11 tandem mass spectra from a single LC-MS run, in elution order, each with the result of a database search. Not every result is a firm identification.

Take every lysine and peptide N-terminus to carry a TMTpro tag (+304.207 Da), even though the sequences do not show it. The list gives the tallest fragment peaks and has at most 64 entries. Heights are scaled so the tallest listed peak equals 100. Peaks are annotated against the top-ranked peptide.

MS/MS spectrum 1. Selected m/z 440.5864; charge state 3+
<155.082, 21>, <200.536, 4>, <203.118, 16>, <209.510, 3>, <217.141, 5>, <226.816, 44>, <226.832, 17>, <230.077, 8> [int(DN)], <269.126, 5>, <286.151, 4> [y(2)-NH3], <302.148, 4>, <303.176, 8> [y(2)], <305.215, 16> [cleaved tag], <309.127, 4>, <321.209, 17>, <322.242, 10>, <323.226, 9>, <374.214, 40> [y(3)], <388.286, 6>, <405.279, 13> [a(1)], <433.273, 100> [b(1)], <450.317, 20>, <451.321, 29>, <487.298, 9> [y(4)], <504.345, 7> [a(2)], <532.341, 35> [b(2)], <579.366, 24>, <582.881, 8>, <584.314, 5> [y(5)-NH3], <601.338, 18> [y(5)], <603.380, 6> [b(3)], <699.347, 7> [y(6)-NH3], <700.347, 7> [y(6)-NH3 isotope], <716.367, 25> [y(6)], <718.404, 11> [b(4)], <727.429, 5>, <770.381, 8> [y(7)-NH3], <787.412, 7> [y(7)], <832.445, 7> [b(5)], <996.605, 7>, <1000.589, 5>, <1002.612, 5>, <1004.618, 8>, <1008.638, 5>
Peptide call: QVADNLAQR as its M+1 isotope
Match probability: 0.99
Calculated monoisotopic mass: 1317.7326 Da
Neutral mass: 1318.737 Da (M+1 peak)

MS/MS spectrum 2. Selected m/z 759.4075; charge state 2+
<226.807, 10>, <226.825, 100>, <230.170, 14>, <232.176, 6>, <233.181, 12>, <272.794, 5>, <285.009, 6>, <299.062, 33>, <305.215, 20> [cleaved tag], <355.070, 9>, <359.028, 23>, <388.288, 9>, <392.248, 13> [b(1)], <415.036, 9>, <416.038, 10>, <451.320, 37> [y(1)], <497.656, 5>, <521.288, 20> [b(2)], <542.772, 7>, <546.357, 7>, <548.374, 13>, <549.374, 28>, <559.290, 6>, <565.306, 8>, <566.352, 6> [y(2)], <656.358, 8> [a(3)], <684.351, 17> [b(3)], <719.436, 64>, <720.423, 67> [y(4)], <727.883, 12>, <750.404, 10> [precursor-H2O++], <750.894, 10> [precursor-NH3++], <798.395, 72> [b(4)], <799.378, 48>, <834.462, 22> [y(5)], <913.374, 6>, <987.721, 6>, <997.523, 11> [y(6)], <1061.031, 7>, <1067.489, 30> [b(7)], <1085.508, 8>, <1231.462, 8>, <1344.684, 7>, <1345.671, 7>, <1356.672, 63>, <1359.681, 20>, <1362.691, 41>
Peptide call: SEYNPGN(deam)K
Match probability: 0.85
Runners-up: SEYN(deam)PGNK (0.15)
Localization is not certain.
Calculated monoisotopic mass: 1516.8019 Da
From protein: ABC-type Dipeptide transport protein, periplasmic (dppA, Q6MQU9)
Neutral mass: 1516.800 Da

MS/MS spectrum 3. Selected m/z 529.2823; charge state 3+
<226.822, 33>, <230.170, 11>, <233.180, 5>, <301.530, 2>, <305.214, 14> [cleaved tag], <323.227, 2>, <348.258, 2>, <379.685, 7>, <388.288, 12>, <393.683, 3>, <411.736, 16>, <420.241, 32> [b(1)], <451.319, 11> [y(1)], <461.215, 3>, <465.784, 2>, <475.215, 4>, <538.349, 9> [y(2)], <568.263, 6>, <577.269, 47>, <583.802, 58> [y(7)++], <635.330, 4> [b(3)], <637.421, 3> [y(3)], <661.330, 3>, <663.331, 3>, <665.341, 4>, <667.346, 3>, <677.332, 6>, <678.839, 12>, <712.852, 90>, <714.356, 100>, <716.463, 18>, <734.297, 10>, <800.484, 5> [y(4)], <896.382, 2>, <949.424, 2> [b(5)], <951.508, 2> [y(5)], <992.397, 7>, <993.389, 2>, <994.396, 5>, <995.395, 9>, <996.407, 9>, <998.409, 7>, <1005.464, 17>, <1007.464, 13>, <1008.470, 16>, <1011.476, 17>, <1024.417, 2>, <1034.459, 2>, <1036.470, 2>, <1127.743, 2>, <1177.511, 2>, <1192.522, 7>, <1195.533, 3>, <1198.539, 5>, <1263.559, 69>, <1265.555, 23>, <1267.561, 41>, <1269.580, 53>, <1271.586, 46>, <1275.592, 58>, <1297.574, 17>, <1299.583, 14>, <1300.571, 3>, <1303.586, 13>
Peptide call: DSQEYVSK, carrying a sodium ion in place of a proton (+21.982 Da) at an undetermined site
Match probability: 0.40
Neutral mass: 1584.825 Da

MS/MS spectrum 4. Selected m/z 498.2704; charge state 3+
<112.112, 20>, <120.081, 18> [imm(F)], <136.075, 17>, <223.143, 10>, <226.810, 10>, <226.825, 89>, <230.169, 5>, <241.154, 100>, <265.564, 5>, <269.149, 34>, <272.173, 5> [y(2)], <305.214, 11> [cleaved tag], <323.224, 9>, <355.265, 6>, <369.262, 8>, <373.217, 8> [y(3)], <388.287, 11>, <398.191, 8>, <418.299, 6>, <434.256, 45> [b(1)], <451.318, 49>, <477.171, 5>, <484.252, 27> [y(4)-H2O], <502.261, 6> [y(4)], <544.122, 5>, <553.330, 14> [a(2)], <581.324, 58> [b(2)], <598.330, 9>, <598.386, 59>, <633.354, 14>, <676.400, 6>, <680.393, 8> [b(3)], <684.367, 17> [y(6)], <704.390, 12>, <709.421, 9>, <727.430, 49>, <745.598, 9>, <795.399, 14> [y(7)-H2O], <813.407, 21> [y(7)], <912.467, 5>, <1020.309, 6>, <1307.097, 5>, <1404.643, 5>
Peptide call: EFVES(-h2o)LETPR
Match probability: 0.80
Neutral mass: 1491.789 Da

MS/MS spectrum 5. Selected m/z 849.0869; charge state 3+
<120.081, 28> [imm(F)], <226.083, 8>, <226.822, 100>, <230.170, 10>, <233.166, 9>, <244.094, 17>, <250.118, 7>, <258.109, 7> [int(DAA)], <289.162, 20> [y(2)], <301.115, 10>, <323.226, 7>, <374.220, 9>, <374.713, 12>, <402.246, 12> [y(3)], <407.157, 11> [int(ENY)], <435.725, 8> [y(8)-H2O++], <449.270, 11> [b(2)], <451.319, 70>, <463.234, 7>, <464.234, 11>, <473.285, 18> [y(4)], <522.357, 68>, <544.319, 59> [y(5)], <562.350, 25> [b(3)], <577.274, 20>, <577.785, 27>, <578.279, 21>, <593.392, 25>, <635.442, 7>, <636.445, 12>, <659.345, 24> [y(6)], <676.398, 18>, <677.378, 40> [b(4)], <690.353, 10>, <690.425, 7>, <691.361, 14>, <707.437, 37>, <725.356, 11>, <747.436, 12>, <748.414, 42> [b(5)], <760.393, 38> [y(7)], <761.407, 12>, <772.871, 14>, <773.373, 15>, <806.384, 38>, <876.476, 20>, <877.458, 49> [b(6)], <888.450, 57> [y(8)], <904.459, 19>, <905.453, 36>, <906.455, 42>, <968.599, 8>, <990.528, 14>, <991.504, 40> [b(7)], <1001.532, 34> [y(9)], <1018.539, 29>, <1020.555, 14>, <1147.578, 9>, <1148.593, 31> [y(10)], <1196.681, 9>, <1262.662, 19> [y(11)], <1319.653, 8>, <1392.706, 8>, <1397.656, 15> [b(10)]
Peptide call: SGLN(deam)AENYENFIQTDAAINR
Match probability: 0.95
Calculated monoisotopic mass: 2544.2417 Da
Neutral mass: 2544.239 Da

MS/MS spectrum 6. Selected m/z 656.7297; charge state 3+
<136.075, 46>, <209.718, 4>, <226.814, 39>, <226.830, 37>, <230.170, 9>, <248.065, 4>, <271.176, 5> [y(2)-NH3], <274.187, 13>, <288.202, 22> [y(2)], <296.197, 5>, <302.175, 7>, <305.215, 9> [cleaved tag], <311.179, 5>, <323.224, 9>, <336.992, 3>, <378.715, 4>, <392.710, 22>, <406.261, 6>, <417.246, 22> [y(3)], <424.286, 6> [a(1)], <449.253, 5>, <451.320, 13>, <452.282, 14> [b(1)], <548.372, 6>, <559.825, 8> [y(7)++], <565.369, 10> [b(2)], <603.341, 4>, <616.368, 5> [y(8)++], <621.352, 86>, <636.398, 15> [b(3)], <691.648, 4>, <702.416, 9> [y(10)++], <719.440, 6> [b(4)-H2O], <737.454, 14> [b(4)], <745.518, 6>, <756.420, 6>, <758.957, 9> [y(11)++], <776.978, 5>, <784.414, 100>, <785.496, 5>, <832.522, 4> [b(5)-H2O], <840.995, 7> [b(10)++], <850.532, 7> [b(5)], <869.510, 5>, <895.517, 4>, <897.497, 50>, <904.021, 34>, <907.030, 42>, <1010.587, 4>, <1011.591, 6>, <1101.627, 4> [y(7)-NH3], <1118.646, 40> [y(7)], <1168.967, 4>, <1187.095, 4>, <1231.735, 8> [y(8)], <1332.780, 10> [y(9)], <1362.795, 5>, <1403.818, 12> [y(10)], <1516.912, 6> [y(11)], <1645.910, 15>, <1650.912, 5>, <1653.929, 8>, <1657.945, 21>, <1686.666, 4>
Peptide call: FLATLPGKDQ(deam)LR
Match probability: 0.99
Calculated monoisotopic mass: 1967.1701 Da
From protein: Large ribosomal subunit protein uL10 (rplJ, Q6MJ05)
Neutral mass: 1967.167 Da

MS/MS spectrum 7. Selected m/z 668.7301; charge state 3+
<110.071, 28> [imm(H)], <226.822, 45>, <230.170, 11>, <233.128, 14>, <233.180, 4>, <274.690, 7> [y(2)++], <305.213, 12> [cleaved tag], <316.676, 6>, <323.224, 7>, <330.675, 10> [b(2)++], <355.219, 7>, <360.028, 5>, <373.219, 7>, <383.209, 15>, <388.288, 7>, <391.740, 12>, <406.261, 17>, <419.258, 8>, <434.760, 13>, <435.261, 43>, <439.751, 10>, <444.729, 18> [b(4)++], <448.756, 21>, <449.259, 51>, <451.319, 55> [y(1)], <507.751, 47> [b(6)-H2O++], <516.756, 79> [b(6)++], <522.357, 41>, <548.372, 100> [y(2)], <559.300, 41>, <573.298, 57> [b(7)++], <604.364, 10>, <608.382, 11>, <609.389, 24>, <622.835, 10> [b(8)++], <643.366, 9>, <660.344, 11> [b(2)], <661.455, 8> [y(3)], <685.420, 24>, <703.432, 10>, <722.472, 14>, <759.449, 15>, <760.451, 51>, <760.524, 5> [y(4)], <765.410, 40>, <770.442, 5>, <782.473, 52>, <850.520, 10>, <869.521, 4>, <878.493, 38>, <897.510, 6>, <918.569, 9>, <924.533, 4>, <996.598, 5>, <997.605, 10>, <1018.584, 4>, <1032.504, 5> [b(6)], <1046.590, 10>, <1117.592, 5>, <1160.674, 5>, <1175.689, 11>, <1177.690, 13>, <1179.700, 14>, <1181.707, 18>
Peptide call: W(diox)HLDSGLVVIPK
Match probability: 0.90
Calculated monoisotopic mass: 2003.1701 Da
Neutral mass: 2003.168 Da

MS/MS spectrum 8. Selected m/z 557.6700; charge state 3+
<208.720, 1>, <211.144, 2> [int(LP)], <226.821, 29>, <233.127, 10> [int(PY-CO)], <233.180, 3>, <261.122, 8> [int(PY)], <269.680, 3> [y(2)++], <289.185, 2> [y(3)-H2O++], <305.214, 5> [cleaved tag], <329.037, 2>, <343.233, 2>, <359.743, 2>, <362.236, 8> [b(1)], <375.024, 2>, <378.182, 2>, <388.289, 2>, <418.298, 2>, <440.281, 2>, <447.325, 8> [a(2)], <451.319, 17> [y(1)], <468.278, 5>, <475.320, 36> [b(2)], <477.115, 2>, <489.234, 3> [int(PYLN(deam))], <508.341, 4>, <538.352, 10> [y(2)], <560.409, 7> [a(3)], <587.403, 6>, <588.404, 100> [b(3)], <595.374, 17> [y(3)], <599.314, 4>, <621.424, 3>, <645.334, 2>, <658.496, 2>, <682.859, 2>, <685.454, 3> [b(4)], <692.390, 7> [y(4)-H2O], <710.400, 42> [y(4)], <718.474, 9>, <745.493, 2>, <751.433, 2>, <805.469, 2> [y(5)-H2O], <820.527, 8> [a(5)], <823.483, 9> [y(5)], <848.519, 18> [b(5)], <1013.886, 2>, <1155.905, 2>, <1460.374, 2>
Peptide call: GLLPYLN(deam)GSK
Match probability: 0.90
Calculated monoisotopic mass: 1669.9900 Da
From protein: Uncharacterized protein (Bd2072, Q6MLE0)
Neutral mass: 1669.988 Da

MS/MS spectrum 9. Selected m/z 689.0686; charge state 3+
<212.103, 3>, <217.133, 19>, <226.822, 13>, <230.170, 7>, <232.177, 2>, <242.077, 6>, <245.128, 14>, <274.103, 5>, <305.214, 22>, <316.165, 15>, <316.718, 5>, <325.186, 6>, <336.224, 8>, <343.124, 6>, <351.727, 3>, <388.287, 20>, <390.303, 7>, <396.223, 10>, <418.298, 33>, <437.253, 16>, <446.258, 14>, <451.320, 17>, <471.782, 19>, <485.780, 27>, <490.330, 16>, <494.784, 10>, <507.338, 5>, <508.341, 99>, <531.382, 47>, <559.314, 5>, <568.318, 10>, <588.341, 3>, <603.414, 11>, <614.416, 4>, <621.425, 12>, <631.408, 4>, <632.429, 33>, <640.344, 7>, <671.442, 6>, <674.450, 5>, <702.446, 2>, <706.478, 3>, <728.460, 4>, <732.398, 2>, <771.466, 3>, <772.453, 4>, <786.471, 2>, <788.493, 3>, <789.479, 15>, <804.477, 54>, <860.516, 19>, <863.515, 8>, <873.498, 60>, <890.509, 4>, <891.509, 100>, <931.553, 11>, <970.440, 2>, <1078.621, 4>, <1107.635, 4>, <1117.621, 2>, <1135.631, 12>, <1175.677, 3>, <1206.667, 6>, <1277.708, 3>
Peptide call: unknown
Neutral mass: 2064.184 Da

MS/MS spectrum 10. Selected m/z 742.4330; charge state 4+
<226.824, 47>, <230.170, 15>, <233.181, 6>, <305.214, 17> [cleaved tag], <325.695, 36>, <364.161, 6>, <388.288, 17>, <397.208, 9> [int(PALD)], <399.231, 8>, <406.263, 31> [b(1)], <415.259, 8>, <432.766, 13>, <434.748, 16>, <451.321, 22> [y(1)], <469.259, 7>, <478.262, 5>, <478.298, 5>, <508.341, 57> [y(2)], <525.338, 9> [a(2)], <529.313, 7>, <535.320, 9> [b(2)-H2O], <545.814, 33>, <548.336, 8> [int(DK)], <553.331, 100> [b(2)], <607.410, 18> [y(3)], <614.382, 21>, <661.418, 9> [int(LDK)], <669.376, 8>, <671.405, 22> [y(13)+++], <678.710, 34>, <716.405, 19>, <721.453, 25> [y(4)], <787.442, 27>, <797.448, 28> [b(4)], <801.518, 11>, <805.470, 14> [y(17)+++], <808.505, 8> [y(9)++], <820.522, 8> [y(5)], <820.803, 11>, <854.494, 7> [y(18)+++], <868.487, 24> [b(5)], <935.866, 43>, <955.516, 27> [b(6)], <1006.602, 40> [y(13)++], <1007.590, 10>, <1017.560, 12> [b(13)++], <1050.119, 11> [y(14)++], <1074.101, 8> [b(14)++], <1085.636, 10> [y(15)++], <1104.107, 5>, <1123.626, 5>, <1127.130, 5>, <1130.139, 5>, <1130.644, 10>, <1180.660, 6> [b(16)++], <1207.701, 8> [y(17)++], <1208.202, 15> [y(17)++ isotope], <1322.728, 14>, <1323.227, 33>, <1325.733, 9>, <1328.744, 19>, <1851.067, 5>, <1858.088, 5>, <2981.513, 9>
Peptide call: TFPFASPALDKVEIVNVGK, carrying a sodium ion in place of a proton (+21.982 Da) at an undetermined site
Match probability: 0.65
Runners-up: TFPFASPALDKVELVNVGK plus a sodium ion in place of a proton (+21.982 Da), site not determined (0.25)
I/L variants: identical fragment masses.
Neutral mass: 2965.703 Da

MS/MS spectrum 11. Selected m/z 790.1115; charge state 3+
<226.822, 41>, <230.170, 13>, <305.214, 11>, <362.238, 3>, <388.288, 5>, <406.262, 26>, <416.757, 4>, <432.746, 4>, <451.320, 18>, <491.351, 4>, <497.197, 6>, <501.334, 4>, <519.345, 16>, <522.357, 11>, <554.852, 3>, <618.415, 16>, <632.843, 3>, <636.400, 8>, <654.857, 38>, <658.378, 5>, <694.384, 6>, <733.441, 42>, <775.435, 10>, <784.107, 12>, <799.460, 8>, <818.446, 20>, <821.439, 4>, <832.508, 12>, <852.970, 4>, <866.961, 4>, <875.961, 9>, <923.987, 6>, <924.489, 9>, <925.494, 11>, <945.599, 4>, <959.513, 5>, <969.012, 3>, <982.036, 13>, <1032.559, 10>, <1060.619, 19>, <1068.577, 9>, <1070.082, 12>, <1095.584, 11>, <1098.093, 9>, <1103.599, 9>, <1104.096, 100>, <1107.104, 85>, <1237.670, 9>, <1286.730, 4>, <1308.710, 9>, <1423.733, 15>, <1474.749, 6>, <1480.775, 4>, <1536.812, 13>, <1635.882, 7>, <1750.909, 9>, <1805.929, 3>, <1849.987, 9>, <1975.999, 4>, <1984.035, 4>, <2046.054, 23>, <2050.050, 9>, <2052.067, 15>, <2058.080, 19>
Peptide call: unidentified
Neutral mass: 2367.313 Da

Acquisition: Digestion: trypsin. Which instrument? Orbitrap Fusion Lumos.